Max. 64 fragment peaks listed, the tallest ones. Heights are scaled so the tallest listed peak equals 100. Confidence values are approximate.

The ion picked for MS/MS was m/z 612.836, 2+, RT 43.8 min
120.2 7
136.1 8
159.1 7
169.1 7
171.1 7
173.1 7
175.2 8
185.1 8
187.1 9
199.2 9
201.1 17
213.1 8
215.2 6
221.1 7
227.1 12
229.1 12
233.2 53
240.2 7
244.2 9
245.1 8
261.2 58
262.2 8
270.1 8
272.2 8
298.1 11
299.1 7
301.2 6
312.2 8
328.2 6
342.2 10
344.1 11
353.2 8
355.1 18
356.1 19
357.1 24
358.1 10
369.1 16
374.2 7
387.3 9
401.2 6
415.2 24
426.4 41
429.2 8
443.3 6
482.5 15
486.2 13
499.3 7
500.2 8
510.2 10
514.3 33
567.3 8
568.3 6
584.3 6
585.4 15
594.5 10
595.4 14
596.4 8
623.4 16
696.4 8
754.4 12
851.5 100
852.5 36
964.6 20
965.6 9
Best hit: FLLPMLMGFR (99%)
Monoisotopic mass: 1223.6559 Da
Interpreted peaks: 851.5 -> y7, 261.2 -> b2, 233.2 -> a2, 426.4 -> y7²⁺, 852.5 -> y7 13C, 964.6 -> y8, 623.4 -> y5, 754.4 -> y6, 510.2 -> y4, 965.6 -> y8 13C, 244.2 -> b2-NH3, 175.2 -> y1, 312.2 -> y5²⁺, 374.2 -> b3, 584.3 -> b5-H2O, 443.3 -> a4

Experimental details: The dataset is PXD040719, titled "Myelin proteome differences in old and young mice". The biological source of the sample is Mus musculus. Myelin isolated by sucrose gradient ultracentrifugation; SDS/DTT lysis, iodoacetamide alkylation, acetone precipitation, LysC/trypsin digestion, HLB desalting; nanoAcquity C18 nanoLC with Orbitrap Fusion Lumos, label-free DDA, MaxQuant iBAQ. Sample details: strain: C57BL/6J; material: sciatic nerve myelin fraction (pooled nerves); extract: myelin isolated by sucrose gradient ultracentrifugation. Digestion of the proteins employed trypsin. Tandem mass spectra were obtained on Orbitrap Fusion Lumos by means of HCD fragmentation. Fragment m/z values are accurate only to about 0.5.